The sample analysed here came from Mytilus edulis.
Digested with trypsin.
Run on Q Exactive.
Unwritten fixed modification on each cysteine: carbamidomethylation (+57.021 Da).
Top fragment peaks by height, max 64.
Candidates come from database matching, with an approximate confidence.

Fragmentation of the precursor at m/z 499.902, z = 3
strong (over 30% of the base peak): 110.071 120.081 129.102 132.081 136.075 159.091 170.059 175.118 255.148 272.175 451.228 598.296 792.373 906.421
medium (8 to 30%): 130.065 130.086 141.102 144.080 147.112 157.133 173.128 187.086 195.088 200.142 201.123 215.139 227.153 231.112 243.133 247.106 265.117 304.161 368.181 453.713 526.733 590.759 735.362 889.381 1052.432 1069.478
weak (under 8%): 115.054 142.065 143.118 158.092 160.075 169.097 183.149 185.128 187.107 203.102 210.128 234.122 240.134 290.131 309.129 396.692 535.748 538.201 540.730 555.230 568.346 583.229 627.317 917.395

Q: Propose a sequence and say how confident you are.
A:
* WIEYNGHFFER (confidence 0.99)

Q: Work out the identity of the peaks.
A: 110.071 -> immonium H; 120.081 -> immonium F; 136.075 -> immonium Y; 158.092 -> y1-NH3+; 159.091 -> immonium W; 175.118 -> y1+; 195.088 -> int GH; 215.139 -> int IE-CO; 243.133 -> int IE; 272.175 -> a2+; 304.161 -> y2+; 309.129 -> int NGH; 368.181 -> y5++; 396.692 -> y6++; 451.228 -> y3+; 453.713 -> y7++; 526.733 -> y8-NH3++; 590.759 -> y9-H2O++; 598.296 -> y4+; 792.373 -> y6+; 906.421 -> y7+; 1069.478 -> y8+

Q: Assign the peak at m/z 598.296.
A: It is y4+ at m/z 598.296: the last 4 residues (FFER), charge 1+.

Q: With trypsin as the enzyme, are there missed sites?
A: No site was missed.